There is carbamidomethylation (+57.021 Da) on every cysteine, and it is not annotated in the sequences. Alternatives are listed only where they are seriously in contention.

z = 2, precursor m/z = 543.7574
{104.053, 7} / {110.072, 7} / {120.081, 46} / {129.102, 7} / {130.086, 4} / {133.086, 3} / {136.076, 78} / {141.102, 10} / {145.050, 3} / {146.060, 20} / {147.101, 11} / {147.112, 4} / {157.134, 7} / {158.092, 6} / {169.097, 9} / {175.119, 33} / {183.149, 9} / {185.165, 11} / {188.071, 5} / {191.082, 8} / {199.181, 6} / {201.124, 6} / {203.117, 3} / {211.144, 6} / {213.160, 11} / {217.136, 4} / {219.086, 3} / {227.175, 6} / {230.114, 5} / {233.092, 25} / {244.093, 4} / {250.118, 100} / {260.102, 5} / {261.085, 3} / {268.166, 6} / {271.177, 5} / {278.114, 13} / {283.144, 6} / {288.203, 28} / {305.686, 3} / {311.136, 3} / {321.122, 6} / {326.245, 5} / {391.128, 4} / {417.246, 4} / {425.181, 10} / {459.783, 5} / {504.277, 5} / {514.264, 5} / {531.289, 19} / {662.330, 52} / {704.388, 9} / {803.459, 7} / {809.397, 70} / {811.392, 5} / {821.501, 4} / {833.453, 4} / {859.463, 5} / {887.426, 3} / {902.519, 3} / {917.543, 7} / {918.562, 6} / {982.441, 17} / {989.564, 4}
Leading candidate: NYFMNELR (99%)
Mods: none | Error: +3.5 ppm | Intensity explained: 61% | Cleavages seen: 6 of 7 | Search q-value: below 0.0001 | Protein match: Intraflagellar transport protein 74 (IFT74, Q6RCE1) | Position in protein: 137-144 | Order not fixed by the main ion series: N1-Y2
Peaks accounted for:
104.053,Imm-M
120.081,Imm-F
136.076,Imm-Y
158.092,y1-NH3
175.119,y1
244.093,internal NE
250.118,a2
260.102,b2-H2O
261.085,b2-NH3
271.177,y2-NH3
278.114,b2
288.203,y2
417.246,y3
425.181,b3
514.264,y4-NH3
531.289,y4
662.330,y5
809.397,y6

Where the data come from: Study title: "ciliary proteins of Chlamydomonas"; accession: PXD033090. The analysed material came from Chlamydomonas reinhardtii. Sample conditions: strain: 21gr (CC-1690, mt+); genotype: wild type; material: cilia. Peptides were generated by digestion with trypsin. Mass spectrometer: Q Exactive HF. Fragmentation method: HCD.